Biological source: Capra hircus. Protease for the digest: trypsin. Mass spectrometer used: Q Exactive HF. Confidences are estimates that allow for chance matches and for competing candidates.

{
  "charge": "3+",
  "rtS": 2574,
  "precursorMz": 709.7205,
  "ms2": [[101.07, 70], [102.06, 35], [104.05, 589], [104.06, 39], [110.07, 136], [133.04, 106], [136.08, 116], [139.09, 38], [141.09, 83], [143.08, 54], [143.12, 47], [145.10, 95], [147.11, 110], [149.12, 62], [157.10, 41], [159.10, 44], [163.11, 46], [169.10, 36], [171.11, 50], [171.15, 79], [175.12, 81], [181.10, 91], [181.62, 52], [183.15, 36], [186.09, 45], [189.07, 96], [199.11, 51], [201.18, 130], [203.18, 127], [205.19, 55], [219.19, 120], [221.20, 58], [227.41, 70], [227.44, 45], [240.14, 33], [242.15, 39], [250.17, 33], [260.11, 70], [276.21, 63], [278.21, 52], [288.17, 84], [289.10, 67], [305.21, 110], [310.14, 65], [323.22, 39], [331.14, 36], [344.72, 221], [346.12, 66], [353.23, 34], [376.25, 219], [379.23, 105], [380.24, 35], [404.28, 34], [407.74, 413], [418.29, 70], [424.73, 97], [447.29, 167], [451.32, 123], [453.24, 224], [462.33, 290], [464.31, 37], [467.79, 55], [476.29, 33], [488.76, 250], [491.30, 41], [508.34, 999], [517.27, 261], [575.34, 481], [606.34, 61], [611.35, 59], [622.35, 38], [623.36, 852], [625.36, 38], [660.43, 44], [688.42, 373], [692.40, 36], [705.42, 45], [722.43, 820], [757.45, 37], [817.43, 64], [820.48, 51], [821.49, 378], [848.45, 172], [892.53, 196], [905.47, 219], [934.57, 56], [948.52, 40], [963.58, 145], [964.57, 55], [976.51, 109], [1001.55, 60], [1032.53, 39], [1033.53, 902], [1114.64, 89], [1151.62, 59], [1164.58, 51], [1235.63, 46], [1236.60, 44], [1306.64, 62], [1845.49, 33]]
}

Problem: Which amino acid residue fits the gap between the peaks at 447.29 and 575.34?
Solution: The gap amounts to 128.05; the matching residue is glutamine (Q) at residue mass 128.06.

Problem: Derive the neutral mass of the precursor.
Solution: 2126.140 Da. Working: subtract the proton mass 1.00728 from the m/z, then multiply by 3.

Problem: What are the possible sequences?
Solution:
- (itraq8)-AAQLC(cam)GAGMAAVVD(cam)K(itraq8), probability 0.90

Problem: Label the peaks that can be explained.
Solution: 1033.53 b8, 623.36 y2, 722.43 y3, 104.05 immonium M, 575.34 b3, 821.49 y4, 688.42 b4, 905.47 b6, 376.25 b1, 892.53 y5, 848.45 b5, 447.29 b2, 963.58 y6, 451.32 y1, 305.21 intact tag, 976.51 b7, 133.04 immonium C(cam), 189.07 internal GM, 260.11 internal AGM, 101.07 immonium Q, 289.10 internal C(cam)GA, 346.12 internal C(cam)GAG, 1306.64 b11, 606.34 y2-NH3, 1151.62 y8, 143.08 internal AA, 1164.58 b9, 171.11 internal AV, 143.12 internal AV-CO, 186.09 internal GAG, 660.43 a4, 948.52 a7, 331.14 internal LC(cam)G

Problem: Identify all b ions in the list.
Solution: b1, b2, b3, b4, b5, b6, b7, b8, b9 and b11.

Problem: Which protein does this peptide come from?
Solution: hexokinase (A0A8C2XS20), residues 919 to 933; the same sequence is also encoded elsewhere (other genes: 15).

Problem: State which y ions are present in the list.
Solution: y1, y2, y3, y4, y5, y6 and y8.